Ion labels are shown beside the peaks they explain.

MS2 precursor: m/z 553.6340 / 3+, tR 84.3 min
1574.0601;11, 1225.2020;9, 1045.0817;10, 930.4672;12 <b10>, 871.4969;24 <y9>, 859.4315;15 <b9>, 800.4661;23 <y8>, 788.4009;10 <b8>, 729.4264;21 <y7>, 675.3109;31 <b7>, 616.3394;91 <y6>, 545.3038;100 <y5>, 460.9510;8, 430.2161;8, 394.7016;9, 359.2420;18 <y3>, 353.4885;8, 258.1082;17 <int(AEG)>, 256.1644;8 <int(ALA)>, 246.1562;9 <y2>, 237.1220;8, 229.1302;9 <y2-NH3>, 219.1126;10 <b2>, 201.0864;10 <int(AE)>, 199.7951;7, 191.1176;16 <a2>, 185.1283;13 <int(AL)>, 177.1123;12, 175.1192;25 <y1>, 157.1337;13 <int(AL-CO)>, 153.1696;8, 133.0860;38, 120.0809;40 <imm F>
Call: FAAEGQALAALAGELAR
Conf.: 0.99
Calculated mass: 1657.8788 Da | Error: +0.8 ppm | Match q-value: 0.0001 | Observed mass: 1657.880 Da | Order taken from the database: F1-A2, A3-A7, G13-E14

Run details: The peptides come from proteins digested with trypsin. Instrument: Q Exactive (fragmentation by HCD).